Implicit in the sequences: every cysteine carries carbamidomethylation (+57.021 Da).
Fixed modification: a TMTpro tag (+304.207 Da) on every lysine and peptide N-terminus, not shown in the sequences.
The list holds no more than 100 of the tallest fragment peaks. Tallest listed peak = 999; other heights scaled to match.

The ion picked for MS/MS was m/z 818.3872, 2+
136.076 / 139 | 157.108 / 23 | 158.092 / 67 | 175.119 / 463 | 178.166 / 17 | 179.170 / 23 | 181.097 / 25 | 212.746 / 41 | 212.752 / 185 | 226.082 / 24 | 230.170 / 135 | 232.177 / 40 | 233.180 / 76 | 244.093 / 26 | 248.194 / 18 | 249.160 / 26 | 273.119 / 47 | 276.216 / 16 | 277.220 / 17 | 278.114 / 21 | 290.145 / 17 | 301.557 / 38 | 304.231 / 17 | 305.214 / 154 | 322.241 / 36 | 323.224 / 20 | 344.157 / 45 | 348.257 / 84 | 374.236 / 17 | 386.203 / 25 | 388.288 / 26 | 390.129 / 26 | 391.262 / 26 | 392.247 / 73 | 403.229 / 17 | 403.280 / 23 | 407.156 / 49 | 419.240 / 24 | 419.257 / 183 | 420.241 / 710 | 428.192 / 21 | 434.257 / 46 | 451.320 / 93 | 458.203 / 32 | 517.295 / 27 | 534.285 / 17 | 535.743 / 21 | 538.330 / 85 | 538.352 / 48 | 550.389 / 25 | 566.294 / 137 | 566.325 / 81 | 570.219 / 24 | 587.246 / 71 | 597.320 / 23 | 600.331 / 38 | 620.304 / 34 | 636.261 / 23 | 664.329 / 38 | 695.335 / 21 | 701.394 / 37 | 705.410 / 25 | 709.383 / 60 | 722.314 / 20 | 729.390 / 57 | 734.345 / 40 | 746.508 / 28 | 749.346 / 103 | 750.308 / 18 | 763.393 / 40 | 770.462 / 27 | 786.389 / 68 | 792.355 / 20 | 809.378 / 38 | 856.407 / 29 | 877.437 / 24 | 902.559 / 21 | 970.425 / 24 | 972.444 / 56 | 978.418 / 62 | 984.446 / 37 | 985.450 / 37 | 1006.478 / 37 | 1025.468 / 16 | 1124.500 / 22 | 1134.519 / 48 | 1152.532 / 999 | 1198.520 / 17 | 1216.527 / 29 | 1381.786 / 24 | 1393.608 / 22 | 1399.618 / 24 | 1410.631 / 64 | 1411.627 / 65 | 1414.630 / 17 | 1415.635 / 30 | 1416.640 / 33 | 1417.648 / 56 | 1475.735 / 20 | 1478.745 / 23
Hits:
- DPM[Oxidation]YNEYLDR: 99%
Modified residues: oxidation on M3; Theoretical neutral mass: 1634.7571 Da; Cleavages seen: 9 of 9; Precursor neutral mass: 1634.760 Da
Peak labels: [(136.076, "imm Y"), (157.108, "y1-H2O"), (158.092, "y1-NH3"), (175.119, "y1"), (273.119, "y2-NH3"), (290.145, "y2"), (305.214, "cleaved tag"), (386.203, "y3-NH3"), (392.247, "a1"), (403.229, "y3"), (407.156, "YNE internal"), (420.241, "b1"), (517.295, "b2"), (566.294, "y4"), (570.219, "YNEY internal"), (600.331, "b3-CH4SO"), (664.329, "b3"), (695.335, "y5"), (763.393, "b4-CH4SO"), (786.389, "precursor-CH4SO++"), (792.355, "y6-NH3"), (809.378, "y6"), (877.437, "b5-CH4SO"), (972.444, "y7"), (1006.478, "b6-CH4SO"), (1152.532, "y9-CH4SO"), (1198.520, "y9-H2O"), (1216.527, "y9")]

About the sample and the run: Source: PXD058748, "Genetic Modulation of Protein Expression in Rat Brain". Species of origin: Rattus norvegicus. Conditions of this sample: material: whole brain. The proteins underwent trypsin digestion. Instrument and fragmentation method: Orbitrap Fusion, HCD.